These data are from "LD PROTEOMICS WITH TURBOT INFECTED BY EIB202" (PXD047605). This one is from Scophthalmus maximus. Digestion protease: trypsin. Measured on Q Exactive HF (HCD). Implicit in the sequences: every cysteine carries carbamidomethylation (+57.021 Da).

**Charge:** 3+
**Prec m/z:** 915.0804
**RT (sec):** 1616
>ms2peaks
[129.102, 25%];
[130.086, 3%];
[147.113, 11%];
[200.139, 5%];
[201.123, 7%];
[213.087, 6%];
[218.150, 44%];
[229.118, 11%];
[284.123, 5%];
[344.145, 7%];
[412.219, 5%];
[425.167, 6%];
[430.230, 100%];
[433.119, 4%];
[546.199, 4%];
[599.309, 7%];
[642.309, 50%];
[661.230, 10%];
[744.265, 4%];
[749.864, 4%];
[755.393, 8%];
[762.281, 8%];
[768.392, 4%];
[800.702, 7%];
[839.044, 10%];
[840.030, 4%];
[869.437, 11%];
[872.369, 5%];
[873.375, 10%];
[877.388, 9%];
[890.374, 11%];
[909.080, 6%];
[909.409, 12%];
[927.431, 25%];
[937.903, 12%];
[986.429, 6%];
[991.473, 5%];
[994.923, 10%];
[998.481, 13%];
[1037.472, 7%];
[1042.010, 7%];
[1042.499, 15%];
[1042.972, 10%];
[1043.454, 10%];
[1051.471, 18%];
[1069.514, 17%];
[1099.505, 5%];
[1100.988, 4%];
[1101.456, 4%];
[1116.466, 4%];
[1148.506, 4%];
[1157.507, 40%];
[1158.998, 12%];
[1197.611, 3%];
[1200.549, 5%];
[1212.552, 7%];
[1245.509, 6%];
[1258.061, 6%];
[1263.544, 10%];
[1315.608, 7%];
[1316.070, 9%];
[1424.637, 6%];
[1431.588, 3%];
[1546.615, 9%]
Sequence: IDDSDDTKPEEWDKAENIPDPDAK (99%)
Chemical formula: C116H175N29O48
Monoisotopic mass: 2742.2144 Da
Intensity explained: 86%
Backbone bonds with an ion: 19 of 23
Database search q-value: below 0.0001
Order not shown by the fragments: S4-D5, P9-E10, P19-D20, P21-D22
Marked peaks: 129.102 [y(1)-H2O] | 130.086 [y(1)-NH3] | 147.113 [y(1)] | 200.139 [y(2)-H2O] | 201.123 [a(2)] | 213.087 [int PD] | 218.150 [y(2)] | 229.118 [b(2)] | 284.123 [int PDA] | 344.145 [b(3)] | 412.219 [y(4)-H2O] | 425.167 [int PDPD] | 430.230 [y(4)] | 433.119 [int DDSD] | 546.199 [b(5)] | 599.309 [y(11)++] | 642.309 [y(6)] | 661.230 [b(6)] | 744.265 [b(7)-H2O] | 749.864 [y(13)++] | 755.393 [y(7)] | 762.281 [b(7)] | 800.702 [y(21)+++] | 839.044 [y(22)+++] | 869.437 [y(8)] | 872.369 [b(8)-H2O] | 873.375 [b(15)++] | 877.388 [y(23)+++] | 890.374 [b(8)] | 909.080 [prec-H2O+++] | 909.409 [prec-NH3+++] | 927.431 [y(16)++] | 937.903 [b(16)++] | 991.473 [y(17)++] | 994.923 [b(17)++] | 998.481 [y(9)] | 1042.010 [y(18)++] | 1051.471 [b(18)++] | 1069.514 [y(10)] | 1099.505 [y(19)++] | 1116.466 [b(10)] | 1148.506 [b(20)-H2O++] | 1157.507 [b(20)++] | 1197.611 [y(11)] | 1200.549 [y(21)++] | 1245.509 [b(11)] | 1258.061 [y(22)++] | 1263.544 [b(22)++] | 1431.588 [b(12)] | 1546.615 [b(13)]